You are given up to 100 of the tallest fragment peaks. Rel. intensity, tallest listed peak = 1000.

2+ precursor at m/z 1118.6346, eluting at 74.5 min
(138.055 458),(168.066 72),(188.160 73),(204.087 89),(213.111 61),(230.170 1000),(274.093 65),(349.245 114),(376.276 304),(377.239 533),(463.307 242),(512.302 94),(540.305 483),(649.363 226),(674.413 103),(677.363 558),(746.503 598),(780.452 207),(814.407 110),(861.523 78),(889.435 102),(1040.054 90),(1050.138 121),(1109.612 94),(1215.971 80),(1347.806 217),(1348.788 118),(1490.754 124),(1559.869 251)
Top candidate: [+229.1629]-FYHPDK[+229.1629]EDGLLSK[+229.1629]
ID confidence: very strong, 99%
Calculated monoisotopic mass: 2235.2508 Da
Error: +1.7 ppm
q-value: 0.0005
Species: Felis catus
Precursor neutral mass: 2235.255 Da
Order not fixed by the main ion series: P4-D5, K6-E7, G9-L11
Explained peaks:
  376.276 y1+ +K[+229.1629]
  463.307 y2+ +S
  746.503 y5+ +GLL
  861.523 y6+ +D
  1347.806 y8+ +K[+229.1629]E
  674.413 y8++
  780.452 y10++ +PD
  377.239 b1+ +[+229.1629]-F
  540.305 b2+ +Y
  677.363 b3+ +H
  889.435 b5+ +PD
  1490.754 b8+ +K[+229.1629]ED
  349.245 a1+
  512.302 a2+
  649.363 a3+
  1109.612 prec-H2O++
  230.170 intact tag

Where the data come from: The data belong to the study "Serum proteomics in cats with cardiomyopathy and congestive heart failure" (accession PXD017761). Sample organism: Felis catus. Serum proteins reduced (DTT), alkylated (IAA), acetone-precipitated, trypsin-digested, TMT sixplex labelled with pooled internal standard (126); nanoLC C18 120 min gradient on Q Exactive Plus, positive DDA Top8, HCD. Experimental condition: material: serum. Digested with trypsin.